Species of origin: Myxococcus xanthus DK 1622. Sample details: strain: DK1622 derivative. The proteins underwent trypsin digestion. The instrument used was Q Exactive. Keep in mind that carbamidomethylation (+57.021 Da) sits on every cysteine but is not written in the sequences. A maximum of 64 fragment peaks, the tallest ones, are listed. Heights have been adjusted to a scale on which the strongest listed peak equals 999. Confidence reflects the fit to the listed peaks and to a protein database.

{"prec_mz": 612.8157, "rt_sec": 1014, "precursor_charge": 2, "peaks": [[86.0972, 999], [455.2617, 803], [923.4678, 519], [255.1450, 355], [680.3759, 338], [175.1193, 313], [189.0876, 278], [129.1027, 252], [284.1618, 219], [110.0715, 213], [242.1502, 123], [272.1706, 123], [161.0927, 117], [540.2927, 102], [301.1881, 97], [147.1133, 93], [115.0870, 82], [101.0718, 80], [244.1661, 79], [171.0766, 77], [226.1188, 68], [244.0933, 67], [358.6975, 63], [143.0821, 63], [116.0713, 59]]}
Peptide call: STLDGAPQPGPGK
Est. probability: 0.99
Precursor mass error: +1.8 ppm; Share of listed intensity explained: 72%
Assigned peaks: y1+ 147.1133; y3+ 301.1881; y5+ 455.2617; y7+ 680.3759; y10+ 923.4678; b2+ 189.0876; y1-H2O+ 129.1027; b2-H2O+ 171.0766; b3-H2O+ 284.1618; a2+ 161.0927; PQ internal 226.1188; DGA internal 244.0933; imm(L/I) 86.0972; imm(Q) 101.0718